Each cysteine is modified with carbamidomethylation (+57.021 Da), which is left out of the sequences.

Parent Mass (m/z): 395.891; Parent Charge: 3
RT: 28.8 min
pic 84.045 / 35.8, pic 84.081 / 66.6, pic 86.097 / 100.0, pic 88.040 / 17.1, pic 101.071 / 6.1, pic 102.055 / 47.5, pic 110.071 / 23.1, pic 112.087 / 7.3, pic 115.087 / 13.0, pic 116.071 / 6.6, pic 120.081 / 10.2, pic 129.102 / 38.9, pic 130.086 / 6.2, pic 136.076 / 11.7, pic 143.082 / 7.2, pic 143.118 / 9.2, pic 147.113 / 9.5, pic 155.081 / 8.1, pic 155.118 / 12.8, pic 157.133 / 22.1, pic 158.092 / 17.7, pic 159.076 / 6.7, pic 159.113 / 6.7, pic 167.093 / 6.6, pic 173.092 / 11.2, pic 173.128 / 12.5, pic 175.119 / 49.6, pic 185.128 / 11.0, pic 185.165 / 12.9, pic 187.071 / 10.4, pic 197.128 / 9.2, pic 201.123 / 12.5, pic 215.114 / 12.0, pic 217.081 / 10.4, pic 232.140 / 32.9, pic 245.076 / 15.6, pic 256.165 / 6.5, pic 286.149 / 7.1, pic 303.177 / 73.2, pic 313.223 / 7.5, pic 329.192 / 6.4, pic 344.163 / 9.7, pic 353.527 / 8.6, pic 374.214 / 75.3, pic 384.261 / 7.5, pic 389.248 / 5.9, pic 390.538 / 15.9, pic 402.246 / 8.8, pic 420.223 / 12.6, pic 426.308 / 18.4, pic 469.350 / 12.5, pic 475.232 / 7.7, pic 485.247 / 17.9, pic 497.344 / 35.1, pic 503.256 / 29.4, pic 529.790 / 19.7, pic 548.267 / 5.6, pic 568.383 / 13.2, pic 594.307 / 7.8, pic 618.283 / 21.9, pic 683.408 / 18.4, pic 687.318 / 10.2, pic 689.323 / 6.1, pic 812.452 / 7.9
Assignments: 84.045: imm E-H2O | 84.081: imm K-NH3 | 86.097: imm L/I | 88.040: imm D | 102.055: imm E | 112.087: imm R-NH3 | 115.087: int. AA-CO | 143.082: int. AA | 157.133: int. LA-CO | 158.092: y1-NH3 | 159.076: int. AD-CO | 175.119: y1 | 185.128: int. LA | 187.071: int. AD | 215.114: y2-NH3 | 217.081: int. DE-CO | 232.140: y2 | 245.076: int. DE | 256.165: int. AIA | 286.149: y3-NH3 | 303.177: y3 | 313.223: b3 | 374.214: y4 | 426.308: b4 | 469.350: a5 | 485.247: y5-H2O | 497.344: b5 | 503.256: y5 | 568.383: b6 | 618.283: y6 | 683.408: b7 | 689.323: y7 | 812.452: b8
Leading candidate: KLAIAADEAAGR
Estimated confidence: 0.99
Calculated monoisotopic mass: 1184.6513 Da; Share of listed intensity explained: 71%; Cleavages seen: 9 of 11; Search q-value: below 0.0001; Source protein: Two-component system response regulator (RAM_04990, A0A9R0NRX2); Protein positions: 196-207; Measured neutral mass: 1184.651 Da; Residues the ladder does not order: K1-A3

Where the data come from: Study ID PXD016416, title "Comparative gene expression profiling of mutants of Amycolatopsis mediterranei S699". Source organism: Amycolatopsis mediterranei S699. Conditions of this sample: material: cells. Proteolysis: trypsin. Measurements were performed with Q Exactive as the instrument.